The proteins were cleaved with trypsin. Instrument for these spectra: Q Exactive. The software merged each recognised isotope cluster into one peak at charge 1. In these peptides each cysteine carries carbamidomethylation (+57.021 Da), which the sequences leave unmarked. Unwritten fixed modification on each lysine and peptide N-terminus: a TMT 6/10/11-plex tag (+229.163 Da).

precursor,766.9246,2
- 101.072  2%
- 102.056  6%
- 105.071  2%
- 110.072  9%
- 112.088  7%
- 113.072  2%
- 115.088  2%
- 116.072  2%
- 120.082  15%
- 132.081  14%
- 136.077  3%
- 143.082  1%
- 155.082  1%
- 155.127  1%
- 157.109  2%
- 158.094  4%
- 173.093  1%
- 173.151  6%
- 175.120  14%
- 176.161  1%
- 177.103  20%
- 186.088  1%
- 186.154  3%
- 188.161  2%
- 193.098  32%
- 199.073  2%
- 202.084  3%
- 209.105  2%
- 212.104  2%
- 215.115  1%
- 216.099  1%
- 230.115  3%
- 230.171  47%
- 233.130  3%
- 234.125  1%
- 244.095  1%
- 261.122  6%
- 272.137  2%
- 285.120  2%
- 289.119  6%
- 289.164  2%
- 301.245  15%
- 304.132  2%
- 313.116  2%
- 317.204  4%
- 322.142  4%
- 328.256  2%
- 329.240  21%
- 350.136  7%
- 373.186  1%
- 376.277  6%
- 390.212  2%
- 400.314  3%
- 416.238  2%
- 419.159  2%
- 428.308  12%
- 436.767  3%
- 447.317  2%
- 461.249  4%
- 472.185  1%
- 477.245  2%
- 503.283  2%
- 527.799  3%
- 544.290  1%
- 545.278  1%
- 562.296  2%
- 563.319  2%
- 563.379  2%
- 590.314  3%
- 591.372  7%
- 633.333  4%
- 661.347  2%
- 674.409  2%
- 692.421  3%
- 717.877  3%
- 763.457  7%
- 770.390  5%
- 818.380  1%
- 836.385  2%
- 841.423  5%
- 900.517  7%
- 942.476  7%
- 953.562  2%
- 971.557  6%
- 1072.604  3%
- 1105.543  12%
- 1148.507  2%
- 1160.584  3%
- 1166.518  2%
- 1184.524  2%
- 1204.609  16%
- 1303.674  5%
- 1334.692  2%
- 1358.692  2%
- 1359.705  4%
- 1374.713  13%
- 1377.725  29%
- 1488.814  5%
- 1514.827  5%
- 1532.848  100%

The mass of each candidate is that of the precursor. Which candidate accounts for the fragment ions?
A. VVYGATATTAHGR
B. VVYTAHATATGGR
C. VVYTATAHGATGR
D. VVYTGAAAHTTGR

B.

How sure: 99%
Peak annotations: 1532.848 [precursor], 230.171 [tag ion], 329.240 [b1], 1204.609 [y12], 301.245 [a1], 175.120 [y1], 1105.543 [y11], 428.308 [b2], 110.072 [immonium H], 112.088 [immonium R-NH3], 900.517 [b6], 591.372 [b3], 763.457 [b5], 942.476 [y10], 971.557 [b7], 841.423 [y9], 770.390 [y8], 633.333 [y7], 461.249 [y5], 158.094 [y1-NH3], 400.314 [a2], 692.421 [b4], 136.077 [immonium Y], 1072.604 [b8], 230.115 [ATG internal], 527.799 [b8-H2O++], 563.319 [b9-H2O++], 157.109 [y1-H2O], 289.164 [y3], 272.137 [y3-NH3], 674.409 [b4-H2O], 212.104 [ATG-H2O internal], 390.212 [y4], 563.379 [a3], 562.296 [y6], 216.099 [TGG internal], 373.186 [y4-NH3], 215.115 [y2-NH3], 544.290 [y6-H2O]